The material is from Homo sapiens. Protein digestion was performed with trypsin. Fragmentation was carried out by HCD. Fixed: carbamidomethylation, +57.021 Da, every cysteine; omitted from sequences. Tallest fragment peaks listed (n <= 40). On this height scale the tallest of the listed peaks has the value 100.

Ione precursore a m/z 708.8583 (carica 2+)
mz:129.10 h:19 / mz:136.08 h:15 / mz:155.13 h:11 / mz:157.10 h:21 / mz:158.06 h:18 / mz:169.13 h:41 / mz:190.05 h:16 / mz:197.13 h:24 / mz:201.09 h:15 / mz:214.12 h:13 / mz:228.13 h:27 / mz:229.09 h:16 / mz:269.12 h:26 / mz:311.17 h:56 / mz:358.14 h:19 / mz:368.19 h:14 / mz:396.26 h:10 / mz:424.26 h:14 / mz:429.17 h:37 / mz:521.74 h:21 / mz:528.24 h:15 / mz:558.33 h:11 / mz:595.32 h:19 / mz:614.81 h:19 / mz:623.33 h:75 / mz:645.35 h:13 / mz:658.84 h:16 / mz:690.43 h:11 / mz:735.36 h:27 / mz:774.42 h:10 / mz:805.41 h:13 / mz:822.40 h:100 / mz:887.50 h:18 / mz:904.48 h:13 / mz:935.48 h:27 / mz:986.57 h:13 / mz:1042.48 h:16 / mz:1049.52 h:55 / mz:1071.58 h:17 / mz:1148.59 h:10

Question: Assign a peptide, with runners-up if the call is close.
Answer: [Carbamyl]-GAPVNISSSDLTGR
Match probability: 0.99
Could also be: nothing close

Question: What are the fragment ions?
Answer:
169.13 int. PV-CO
197.13 int. PV
214.12 int. VN
228.13 int. NI
269.12 b3
311.17 int. PVN
368.19 b4
424.26 int. PVNI
595.32 b6
614.81 y12-NH3 2+
623.33 y12 2+
658.84 y13 2+
735.36 y7
822.40 y8
935.48 y9
1049.52 y10
1148.59 y11

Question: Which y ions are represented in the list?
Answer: y7, y8, y9, y10, y11, y12 and y13.

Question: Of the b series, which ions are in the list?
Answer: b3, b4 and b6.

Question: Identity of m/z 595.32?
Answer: Peak m/z 595.32 -> b6: the first 6 residues (GAPVNI), charge 1+.

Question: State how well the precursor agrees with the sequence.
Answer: Against the calculated m/z of 708.8575, the error is +1.1 ppm.